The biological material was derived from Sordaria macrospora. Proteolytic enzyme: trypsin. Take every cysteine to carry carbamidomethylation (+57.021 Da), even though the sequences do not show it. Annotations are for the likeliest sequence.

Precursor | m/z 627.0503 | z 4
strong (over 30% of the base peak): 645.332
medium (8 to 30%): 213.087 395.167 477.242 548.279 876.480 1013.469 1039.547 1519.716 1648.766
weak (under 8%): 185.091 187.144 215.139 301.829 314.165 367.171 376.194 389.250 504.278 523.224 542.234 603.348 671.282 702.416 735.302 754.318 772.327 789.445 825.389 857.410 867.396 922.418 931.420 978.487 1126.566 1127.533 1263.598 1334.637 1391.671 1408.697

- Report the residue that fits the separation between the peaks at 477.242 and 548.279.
  They sit 71.037 apart, and that matches alanine (A) (residue mass 71.037).

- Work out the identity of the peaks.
  y3 +NSR	376.194
y4 +T	477.242
y5 +A	548.279
y6 +P	645.332
y8 +PD	857.410
b3 +(ac)-SQH	395.167
b4 +F	542.234
b5 +E	671.282
b6 +T	772.327
b8 +LQ	1013.469
b11 +LHA	1334.637
b12 +G	1391.671
b13 +Q	1519.716
b14 +E	1648.766
y6-H2O(2+)	314.165
b6-H2O	754.318
b7-H2O	867.396
b16-NH3(2+)	922.418
a3	367.171
internal PD-CO	185.091
internal TL-CO	187.144
internal PD	213.087
internal TL	215.139

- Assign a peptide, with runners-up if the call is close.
  1. (ac)-SQHFETLQLHAGQEPDPATNSR (0.99)

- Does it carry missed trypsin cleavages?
  Zero.

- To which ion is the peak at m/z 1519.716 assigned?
  Peak m/z 1519.716 -> b13: the first 13 residues (SQHFETLQLHAGQ), charge 1+.

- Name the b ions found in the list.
  b3, b4, b5, b6, b8, b11, b12, b13 and b14.